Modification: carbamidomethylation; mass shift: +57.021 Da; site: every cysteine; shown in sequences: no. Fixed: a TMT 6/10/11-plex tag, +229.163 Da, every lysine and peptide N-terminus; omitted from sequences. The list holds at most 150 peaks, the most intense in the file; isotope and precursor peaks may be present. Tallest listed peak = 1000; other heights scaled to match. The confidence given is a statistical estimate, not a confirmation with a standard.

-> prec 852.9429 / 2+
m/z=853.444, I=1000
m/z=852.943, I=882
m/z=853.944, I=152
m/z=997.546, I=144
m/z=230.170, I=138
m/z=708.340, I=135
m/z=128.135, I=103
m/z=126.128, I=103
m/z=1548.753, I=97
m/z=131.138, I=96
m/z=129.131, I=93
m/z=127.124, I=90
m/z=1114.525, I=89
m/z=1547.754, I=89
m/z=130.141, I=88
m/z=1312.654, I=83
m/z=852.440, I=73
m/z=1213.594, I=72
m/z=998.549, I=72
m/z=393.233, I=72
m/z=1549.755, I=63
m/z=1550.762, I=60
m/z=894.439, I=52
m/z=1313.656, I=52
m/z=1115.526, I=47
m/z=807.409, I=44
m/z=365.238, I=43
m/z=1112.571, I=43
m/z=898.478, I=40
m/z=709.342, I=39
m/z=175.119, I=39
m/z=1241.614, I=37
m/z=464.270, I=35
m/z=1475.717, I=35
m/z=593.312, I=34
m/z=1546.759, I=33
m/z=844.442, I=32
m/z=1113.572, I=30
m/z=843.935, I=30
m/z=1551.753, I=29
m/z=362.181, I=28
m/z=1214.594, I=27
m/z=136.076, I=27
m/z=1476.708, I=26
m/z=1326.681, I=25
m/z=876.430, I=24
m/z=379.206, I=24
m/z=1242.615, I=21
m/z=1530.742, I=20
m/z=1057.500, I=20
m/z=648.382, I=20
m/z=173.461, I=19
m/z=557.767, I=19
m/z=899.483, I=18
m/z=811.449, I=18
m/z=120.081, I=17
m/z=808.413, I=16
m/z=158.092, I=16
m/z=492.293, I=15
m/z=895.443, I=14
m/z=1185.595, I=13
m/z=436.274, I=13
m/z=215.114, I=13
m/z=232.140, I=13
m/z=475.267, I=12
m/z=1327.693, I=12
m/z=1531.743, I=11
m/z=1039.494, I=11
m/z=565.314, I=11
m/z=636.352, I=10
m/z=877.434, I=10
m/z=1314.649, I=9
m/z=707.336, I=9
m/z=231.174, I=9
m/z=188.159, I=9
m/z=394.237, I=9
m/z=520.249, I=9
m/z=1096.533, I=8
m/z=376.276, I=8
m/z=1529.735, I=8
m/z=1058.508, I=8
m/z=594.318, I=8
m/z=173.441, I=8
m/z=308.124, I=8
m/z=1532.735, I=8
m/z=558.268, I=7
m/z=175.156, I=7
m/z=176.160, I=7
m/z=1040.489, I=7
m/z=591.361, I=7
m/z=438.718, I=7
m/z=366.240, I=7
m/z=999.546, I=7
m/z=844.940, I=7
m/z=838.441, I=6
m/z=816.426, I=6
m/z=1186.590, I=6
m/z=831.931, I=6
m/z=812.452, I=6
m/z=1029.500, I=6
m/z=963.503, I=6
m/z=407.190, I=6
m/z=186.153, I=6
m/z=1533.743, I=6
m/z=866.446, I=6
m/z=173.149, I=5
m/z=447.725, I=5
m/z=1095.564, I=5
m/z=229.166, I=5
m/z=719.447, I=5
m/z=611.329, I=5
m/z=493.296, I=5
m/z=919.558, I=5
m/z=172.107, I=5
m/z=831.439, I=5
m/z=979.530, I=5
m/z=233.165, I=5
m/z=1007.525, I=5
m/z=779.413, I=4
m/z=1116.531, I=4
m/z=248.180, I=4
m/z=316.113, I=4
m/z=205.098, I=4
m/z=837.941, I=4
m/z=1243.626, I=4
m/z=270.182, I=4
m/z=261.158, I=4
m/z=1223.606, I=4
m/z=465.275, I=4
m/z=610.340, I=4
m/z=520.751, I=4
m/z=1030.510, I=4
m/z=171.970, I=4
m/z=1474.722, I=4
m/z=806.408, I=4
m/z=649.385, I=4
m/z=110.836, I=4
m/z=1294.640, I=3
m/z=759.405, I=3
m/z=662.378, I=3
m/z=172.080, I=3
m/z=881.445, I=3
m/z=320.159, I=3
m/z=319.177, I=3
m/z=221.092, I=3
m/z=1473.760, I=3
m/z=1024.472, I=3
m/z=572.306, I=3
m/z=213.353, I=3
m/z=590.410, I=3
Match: YAEDVSYGVIFGR
Conf.: 99%
Modified residues: only the fixed ones | Precursor mass error: -0.5 ppm | Intensity explained: 85% | Cleavages seen: 12 of 12 | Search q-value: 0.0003
Explained peaks: 120.08 is F immonium, 126.13 is tag reporter, 127.12 is tag reporter, 128.14 is tag reporter, 129.13 is tag reporter, 130.14 is tag reporter, 131.14 is tag reporter, 136.08 is Y immonium, 158.09 is y1-NH3, 175.12 is y1, 205.10 is int FG, 215.11 is y2-NH3, 221.09 is int YG, 230.17 is intact tag, 231.17 is intact tag M+1, 232.14 is y2, 233.17 is int IF-CO, 261.16 is int IF, 270.18 is int GVI, 308.12 is int SYG, 316.11 is int AED, 320.16 is int YGV, 362.18 is y3-NH3, 365.24 is a1, 366.24 is a1 M+1, 379.21 is y3, 393.23 is b1, 394.24 is b1 M+1, 407.19 is int VSYG, 436.27 is a2, 464.27 is b2, 465.28 is b2 M+1, 475.27 is y4-NH3, 492.29 is y4, 493.30 is y4 M+1, 565.31 is a3, 591.36 is y5, 593.31 is b3, 594.32 is b3 M+1, 648.38 is y6, 649.39 is y6 M+1, 708.34 is b4, 709.34 is b4 M+1, 779.41 is a5, 807.41 is b5, 808.41 is b5 M+1, 811.45 is y7, 812.45 is y7 M+1, 843.94 is parent-H2O 2+, 844.44 is parent-H2O 2+ M+1, 844.94 is parent-H2O 2+ M+2, 852.94 is parent 2+, 853.44 is parent 2+ M+1, 853.94 is parent 2+ M+2, 866.45 is a6, 876.43 is b6-H2O, 877.43 is b6-H2O M+1, 881.45 is y8-NH3, 894.44 is b6, 895.44 is b6 M+1, 898.48 is y8, 899.48 is y8 M+1, 979.53 is y9-H2O, 997.55 is y9, 998.55 is y9 M+1, 999.55 is y9 M+2, 1039.49 is b7-H2O, 1040.49 is b7-H2O M+1, 1057.50 is b7, 1058.51 is b7 M+1, 1112.57 is y10, 1113.57 is y10 M+1, 1114.53 is b8, 1115.53 is b8 M+1, 1116.53 is b8 M+2, 1185.60 is a9, 1186.59 is a9 M+1, 1213.59 is b9, 1214.59 is b9 M+1, 1223.61 is y11-H2O, 1241.61 is y11, 1242.62 is y11 M+1, 1243.63 is y11 M+2, 1294.64 is y12-H2O, 1312.65 is y12, 1313.66 is y12 M+1, 1314.65 is y12 M+2, 1326.68 is b10, 1327.69 is b10 M+1

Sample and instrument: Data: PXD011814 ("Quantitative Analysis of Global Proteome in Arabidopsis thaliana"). Sample organism: Arabidopsis thaliana. The sample: material: seedling. The enzyme used for digestion was trypsin. Instrument: Q Exactive, HCD.